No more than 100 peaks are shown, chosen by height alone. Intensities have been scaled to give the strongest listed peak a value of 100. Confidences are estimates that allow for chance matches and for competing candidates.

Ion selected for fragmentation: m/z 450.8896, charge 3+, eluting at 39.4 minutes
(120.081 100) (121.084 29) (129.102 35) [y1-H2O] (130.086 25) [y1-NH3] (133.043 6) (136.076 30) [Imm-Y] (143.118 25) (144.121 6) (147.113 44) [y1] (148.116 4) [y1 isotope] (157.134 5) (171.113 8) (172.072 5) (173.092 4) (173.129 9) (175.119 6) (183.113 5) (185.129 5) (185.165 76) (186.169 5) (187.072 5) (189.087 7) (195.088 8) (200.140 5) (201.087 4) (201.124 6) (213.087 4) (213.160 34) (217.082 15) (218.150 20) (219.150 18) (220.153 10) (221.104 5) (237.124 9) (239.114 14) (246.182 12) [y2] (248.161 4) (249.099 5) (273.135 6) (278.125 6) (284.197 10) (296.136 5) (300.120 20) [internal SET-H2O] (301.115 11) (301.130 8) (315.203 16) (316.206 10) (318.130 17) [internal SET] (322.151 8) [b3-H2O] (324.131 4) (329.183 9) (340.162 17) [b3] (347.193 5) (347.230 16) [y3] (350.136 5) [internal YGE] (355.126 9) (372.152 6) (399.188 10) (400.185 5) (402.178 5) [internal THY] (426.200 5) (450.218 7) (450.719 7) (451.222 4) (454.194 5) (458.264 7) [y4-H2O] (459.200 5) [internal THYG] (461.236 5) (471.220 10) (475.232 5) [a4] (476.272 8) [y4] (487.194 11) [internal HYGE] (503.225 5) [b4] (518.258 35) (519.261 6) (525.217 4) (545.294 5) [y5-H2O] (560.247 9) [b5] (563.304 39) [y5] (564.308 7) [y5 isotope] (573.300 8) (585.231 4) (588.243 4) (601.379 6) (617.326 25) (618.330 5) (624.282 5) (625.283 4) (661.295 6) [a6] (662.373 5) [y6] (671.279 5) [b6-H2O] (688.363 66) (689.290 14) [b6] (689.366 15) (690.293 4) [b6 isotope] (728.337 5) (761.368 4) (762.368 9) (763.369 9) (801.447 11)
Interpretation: TTHYGEVSETVK
Conf.: 0.98
Calculated monoisotopic mass: 1349.6463 Da
Precursor mass error: +0.5 ppm
Intensity explained: 30%
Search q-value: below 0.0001
Organism: Fusobacterium nucleatum
Precursor neutral mass: 1349.647 Da
Order not shown by the fragments: T1-H3
Probable second peptide in the scan: VLAVGNEAK, 2+, precursor 450.76. Ions: b2 213.16, y2 218.15, b3 284.20, y3 347.19, y4 461.24, y5 518.26, y6 617.33, y7 688.36, y8 801.45

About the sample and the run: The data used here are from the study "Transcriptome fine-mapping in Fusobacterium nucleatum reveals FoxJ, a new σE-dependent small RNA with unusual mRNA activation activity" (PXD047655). The sample comes from Fusobacterium nucleatum subsp. nucleatum ATCC 23726. Proteolysis was carried out with trypsin. Instrument used: Orbitrap Fusion. Fragmentation used: HCD.